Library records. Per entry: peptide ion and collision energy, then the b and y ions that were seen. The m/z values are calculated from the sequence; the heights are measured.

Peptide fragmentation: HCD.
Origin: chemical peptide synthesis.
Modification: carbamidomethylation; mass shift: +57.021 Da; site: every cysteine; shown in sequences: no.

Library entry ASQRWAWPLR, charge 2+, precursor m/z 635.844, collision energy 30
175.119  1000 y(1) / 385.256  489 y(3) / 443.236  179 b(4) /
443.720  48 b(7)++ / 492.246  169 b(8)++ / 492.780  51 y(7)++ /
556.809  126 y(8)++ / 571.335  278 y(4) / 629.315  69 b(5) /
642.372  306 y(5) / 700.353  192 b(6) / 828.452  501 y(6) /
886.432  718 b(7) / 1096.569  661 b(9)

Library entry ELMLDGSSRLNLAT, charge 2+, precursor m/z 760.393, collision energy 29
120.066  157 y(1) / 191.103  134 y(2) / 243.134  1000 b(2) /
374.174  431 b(3) / 431.243  50 y(8)++ / 487.258  64 b(4) /
608.803  158 b(11)++ / 665.345  88 b(12)++ / 700.864  127 b(13)++ /
774.447  124 y(7) / 861.479  122 y(8) / 918.500  539 y(9) /
989.472  103 b(9) / 1033.527  919 y(10) / 1102.556  74 b(10) /
1146.611  539 y(11) / 1216.599  230 b(11) / 1277.652  216 y(12) /
1329.683  65 b(12) / 1400.720  52 b(13)

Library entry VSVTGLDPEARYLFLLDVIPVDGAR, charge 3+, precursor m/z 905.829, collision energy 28
175.119  40 y(1) / 187.108  98 b(2) / 286.176  26 b(3) /
303.178  390 y(3) / 307.666  90 y(6)++ / 387.224  49 b(4) /
418.204  133 y(4) / 444.245  13 b(5) / 517.273  35 y(5) /
557.329  33 b(6) / 563.299  17 b(11)++ / 614.326  1000 y(6) /
644.830  47 b(12)++ / 672.356  105 b(7) / 701.372  80 b(13)++ /
727.410  333 y(7) / 774.906  109 b(14)++ / 826.478  245 y(8) /
831.448  70 b(15)++ / 873.999  22 y(15)++ / 887.991  34 b(16)++ /
909.517  46 y(16)++ / 941.505  441 y(9) / 945.504  95 b(17)++ /
1022.565  520 y(18)++ / 1054.589  224 y(10) / 1080.078  156 y(19)++ /
1125.590  10 b(11) / 1136.620  50 y(20)++ / 1165.131  182 y(21)++ /
1167.673  69 y(11) / 1207.154  16 b(22)++ / 1215.655  204 y(22)++ /
1265.189  33 y(23)++ / 1288.653  28 b(12) / 1308.705  21 y(24)++ /
1314.742  54 y(12) / 1401.737  88 b(13) / 1427.826  10 y(13) /
1548.806  57 b(14) / 1661.890  27 b(15) / 1890.001  11 b(17)

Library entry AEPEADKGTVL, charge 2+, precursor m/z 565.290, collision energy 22
132.102  12 y(1) / 201.087  72 b(2) / 231.170  7 y(2) /
298.140  4 b(3) / 427.182  2 b(4) / 450.209  2 b(9)++ /
465.251  1000 y(9)++ / 498.219  4 b(5) / 499.743  12 b(10)++ /
517.334  2 y(5) / 529.772  4 y(10)++ / 632.361  6 y(6) /
703.398  16 y(7) / 832.441  8 y(8) / 899.411  12 b(9) /
929.494  122 y(9) / 998.479  13 b(10)